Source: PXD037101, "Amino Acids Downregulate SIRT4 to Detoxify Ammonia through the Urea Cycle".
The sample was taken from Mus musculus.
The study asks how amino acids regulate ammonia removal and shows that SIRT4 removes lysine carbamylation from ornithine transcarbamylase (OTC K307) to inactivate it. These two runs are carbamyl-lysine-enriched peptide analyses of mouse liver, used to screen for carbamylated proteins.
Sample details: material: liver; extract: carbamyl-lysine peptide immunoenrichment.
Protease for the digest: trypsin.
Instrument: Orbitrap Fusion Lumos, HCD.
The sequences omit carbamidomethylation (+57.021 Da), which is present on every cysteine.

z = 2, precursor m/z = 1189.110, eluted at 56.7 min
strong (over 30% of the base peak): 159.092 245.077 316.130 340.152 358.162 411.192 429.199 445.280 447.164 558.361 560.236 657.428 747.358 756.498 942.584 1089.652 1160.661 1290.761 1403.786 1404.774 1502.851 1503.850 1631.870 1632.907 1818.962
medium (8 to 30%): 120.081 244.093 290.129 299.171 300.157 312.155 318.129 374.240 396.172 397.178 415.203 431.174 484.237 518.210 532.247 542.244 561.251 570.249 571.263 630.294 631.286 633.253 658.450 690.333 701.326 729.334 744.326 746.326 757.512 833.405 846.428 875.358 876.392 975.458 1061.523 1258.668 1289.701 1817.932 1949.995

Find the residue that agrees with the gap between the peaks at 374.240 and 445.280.
The spacing of 71.040 matches alanine (A), whose residue mass is 71.037.

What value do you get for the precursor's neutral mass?
The value is 2376.205 Da, the product of (m/z − 1.00728) and 2.

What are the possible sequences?
EDIAMWEVNEAFSVVVLANIK
Reliability: 0.99

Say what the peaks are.
374.240 (y3), 445.280 (y4), 558.361 (y5), 657.428 (y6), 756.498 (y7), 942.584 (y9), 1089.652 (y10), 1403.786 (y13), 1502.851 (y14), 1631.870 (y15), 245.077 (b2), 358.162 (b3), 429.199 (b4), 560.236 (b5), 746.326 (b6), 875.358 (b7), 340.152 (b3-H2O), 411.192 (b4-H2O), 532.247 (a5), 244.093 (int NE), 299.171 (int LAN), 300.157 (int DIA), 316.130 (int WE), 318.129 (int MW), 518.210 (int AMWE), 120.081 (imm. F), 159.092 (imm. W), 1503.850 (y14 M+1)

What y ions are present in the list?
y3, y4, y5, y6, y7, y9, y10, y13, y14 and y15.